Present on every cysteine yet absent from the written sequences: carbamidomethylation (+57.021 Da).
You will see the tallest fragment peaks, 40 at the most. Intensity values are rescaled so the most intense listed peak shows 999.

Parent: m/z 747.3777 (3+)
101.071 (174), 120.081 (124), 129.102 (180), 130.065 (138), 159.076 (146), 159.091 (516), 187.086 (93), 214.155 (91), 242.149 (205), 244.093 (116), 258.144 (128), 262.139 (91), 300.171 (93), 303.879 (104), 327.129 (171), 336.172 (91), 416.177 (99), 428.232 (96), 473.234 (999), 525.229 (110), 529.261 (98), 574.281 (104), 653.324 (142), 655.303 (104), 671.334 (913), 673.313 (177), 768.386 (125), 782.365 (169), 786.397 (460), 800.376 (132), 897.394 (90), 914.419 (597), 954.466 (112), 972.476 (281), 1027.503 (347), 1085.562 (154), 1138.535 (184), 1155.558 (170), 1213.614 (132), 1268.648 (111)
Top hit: TGVTGEQIWLQINEPTPNDK
Match confidence: 99%
Lower-ranked matches: nothing close
Molecular formula: C98H154N26O34
Calculated mass: 2239.1121 Da
Mass error: -0.4 ppm
Share of listed intensity explained: 92%
Bond coverage: 13 of 19
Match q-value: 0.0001
Protein match: Myomesin-1 (MYOM1, P52179)
Species: Homo sapiens
Measured neutral mass: 2239.111 Da
Order not fixed by the main ion series: T1-G2, T4-Q7, P17-N18, D19-K20
Identified fragments:
- y4, 473.234
- y6, 671.334
- y8, 914.419
- immonium W, 159.091
- b8, 786.397
- y9, 1027.503
- b9, 972.476
- internal-QI, 242.149
- y10-NH3, 1138.535
- y1-H2O, 129.102
- b7, 673.313
- immonium Q, 101.071
- internal-PND, 327.129
- y10, 1155.558
- y7-H2O, 782.365
- b10, 1085.562
- b2, 159.076
- y6-H2O, 653.324
- y7, 800.376
- b11, 1213.614
- b3, 258.144
- b8-H2O, 768.386
- internal-NE, 244.093
- b9-H2O, 954.466
- y11, 1268.648
- internal-PTPND, 525.229
- y5, 574.281
- b7-H2O, 655.303
- internal-TGEQ, 416.177
- internal-IW, 300.171
- y6(2+), 336.172
- y2, 262.139
- internal-QI-CO, 214.155
- y8-NH3, 897.394

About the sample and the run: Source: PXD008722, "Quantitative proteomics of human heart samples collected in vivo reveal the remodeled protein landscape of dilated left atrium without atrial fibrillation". The analysed material came from Homo sapiens. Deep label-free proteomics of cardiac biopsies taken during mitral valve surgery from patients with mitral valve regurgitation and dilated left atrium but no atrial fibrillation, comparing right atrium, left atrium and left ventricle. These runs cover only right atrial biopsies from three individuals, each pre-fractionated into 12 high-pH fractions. Proteolysis: trypsin. These are HCD spectra acquired on Q Exactive.